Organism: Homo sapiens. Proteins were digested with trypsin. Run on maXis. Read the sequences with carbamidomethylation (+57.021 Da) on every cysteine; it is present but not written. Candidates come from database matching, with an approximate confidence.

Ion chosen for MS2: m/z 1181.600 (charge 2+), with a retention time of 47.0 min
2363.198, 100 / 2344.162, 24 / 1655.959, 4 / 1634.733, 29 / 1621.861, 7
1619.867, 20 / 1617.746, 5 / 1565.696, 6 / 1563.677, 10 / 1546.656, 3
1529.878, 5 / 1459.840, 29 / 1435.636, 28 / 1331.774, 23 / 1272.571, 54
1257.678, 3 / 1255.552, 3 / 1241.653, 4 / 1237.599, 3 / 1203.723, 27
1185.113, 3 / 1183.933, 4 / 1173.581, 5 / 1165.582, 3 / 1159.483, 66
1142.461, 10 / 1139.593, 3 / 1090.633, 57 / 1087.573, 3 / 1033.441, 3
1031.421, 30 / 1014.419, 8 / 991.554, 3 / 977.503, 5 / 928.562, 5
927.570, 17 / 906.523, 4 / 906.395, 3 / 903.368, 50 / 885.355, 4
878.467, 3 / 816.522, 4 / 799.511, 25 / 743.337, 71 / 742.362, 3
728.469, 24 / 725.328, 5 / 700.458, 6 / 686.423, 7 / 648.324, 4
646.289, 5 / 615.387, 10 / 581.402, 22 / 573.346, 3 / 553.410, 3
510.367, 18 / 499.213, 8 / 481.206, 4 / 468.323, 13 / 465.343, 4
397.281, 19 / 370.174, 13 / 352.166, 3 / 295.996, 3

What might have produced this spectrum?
{"ALVLIAFAQYLQQCPFEDHV": "99%"}

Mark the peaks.
- 352.166: y3-H2O
- 370.174: y3
- 397.281: b4
- 481.206: y4-H2O
- 499.213: y4
- 510.367: b5
- 553.410: a6
- 581.402: b6
- 646.289: y5
- 725.328: y6-H2O
- 728.469: b7
- 743.337: y6
- 799.511: b8
- 885.355: y7-H2O
- 903.368: y7
- 927.570: b9
- 1031.421: y8
- 1090.633: b10
- 1142.461: y9-NH3
- 1159.483: y9
- 1203.723: b11
- 1255.552: y10-NH3
- 1272.571: y10
- 1331.774: b12
- 1435.636: y11
- 1459.840: b13
- 1546.656: y12-NH3
- 1563.677: y12
- 1619.867: b14
- 1634.733: y13

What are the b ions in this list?
b4, b5, b6, b7, b8, b9, b10, b11, b12, b13 and b14.

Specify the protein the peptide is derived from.
Albumin (ALB, P02768), residues 45 to 64.